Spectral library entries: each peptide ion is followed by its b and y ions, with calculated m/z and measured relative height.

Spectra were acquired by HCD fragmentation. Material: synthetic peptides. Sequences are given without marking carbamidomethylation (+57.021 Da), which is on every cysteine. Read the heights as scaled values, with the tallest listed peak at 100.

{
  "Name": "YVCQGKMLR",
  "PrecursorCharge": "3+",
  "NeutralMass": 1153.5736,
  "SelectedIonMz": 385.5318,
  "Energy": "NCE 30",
  "peakList": {"175.119": [31, "y1"], "263.139": [5, "b2"], "288.203": [13, "y2"], "302.684": [1, "y5++"], "366.713": [6, "y6++"], "419.243": [34, "y3"], "446.728": [100, "y7++"], "496.262": [36, "y8++"], "547.338": [9, "y4"], "604.360": [85, "y5"], "732.419": [46, "y6"], "892.449": [13, "y7"]}
}

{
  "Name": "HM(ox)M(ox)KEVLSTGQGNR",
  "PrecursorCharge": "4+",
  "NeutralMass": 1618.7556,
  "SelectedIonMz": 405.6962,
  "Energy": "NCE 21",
  "peakList": {"173.595": [2, "y3++"], "175.119": [7, "y1"], "237.625": [7, "y4++"], "266.135": [2, "y5++"], "289.162": [8, "y2"], "346.183": [100, "y3"], "394.675": [25, "b6++"], "451.217": [22, "b7++"], "474.242": [31, "y4"], "494.733": [16, "b8++"], "531.263": [28, "y5"], "545.257": [8, "b9++"], "573.768": [8, "b10++"]}
}

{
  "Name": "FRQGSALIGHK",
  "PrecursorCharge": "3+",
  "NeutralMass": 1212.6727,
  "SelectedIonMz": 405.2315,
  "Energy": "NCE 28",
  "peakList": {"147.113": [11, "y1"], "227.642": [14, "y4++"], "245.132": [2, "b4++"], "284.172": [20, "y2"], "288.648": [10, "b5++"], "304.177": [4, "b2"], "319.703": [4, "y6++"], "324.167": [9, "b6++"], "341.193": [68, "y3"], "380.709": [3, "b7++"], "432.235": [4, "b3"], "454.277": [100, "y4"], "489.257": [10, "b4"], "533.809": [6, "y10++"], "534.291": [4, "b10++"], "567.361": [35, "y5"], "576.289": [30, "b5"], "638.398": [13, "y6"], "647.326": [100, "b6"], "760.410": [39, "b7"]}
}

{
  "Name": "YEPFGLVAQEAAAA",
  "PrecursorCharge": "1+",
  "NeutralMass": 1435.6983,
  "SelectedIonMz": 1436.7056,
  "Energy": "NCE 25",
  "peakList": {"560.267": [10, "y6"], "631.305": [17, "y7"], "707.340": [38, "b6"], "806.408": [90, "b7"], "877.445": [63, "b8"], "1005.504": [63, "b9"], "1134.547": [89, "b10"], "1144.600": [100, "y12"], "1205.584": [87, "b11"], "1276.621": [95, "b12"], "1347.658": [76, "b13"]}
}